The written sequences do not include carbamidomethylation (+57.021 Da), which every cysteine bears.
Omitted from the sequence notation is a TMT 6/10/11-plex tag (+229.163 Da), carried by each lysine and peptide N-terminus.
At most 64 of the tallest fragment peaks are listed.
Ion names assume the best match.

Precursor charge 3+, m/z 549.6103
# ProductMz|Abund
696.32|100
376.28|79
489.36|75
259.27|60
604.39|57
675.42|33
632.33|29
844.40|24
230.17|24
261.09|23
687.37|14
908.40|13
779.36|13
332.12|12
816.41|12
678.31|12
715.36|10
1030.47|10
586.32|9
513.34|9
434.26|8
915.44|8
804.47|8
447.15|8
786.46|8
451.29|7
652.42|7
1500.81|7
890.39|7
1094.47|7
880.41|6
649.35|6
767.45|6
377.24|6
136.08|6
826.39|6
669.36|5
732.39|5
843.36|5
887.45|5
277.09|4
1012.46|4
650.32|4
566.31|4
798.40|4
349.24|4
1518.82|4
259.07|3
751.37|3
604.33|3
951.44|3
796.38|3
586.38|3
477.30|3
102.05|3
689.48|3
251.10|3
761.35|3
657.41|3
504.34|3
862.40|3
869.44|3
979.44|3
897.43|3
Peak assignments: 102.05 [E immonium] | 230.17 [intact tag] | 259.07 [M[+15.9949]E-H2O internal] | 277.09 [M[+15.9949]E internal] | 349.24 [a1] | 376.28 [y1] | 377.24 [b1] | 434.26 [b2] | 489.36 [y2] | 586.38 [y3-H2O] | 604.39 [y3] | 632.33 [b4-CH4SO] | 657.41 [y4-H2O] | 675.42 [y4] | 678.31 [b4-H2O] | 696.32 [b4] | 779.36 [b5-CH4SO] | 786.46 [y5-H2O] | 804.47 [y5] | 843.36 [b5] | 908.40 [b6-CH4SO] | 979.44 [b7-CH4SO] | 1094.47 [b8-CH4SO]
Call: FGDM[+15.9949]M[+15.9949]EADLK (confidence 99%)
Elemental formula: C65[13C]8H117N13[15N]2O23S2; Precursor mass error: -0.4 ppm; Intensity explained: 60%; Bond coverage: 8 of 9; Protein: Spore germination lipase LipC (lipC, P42969); Species: Bacillus subtilis; Observed mass: 1645.809 Da; Order taken from the database: D3-M4

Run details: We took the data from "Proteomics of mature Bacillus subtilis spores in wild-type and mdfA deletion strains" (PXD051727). The sample was taken from Bacillus subtilis PY79. Sample conditions: strain: PY79; material: mature spores; extract: high pH reversed-phase peptide fraction; fraction: 2. Digestion: trypsin. Source instrument: Orbitrap Fusion.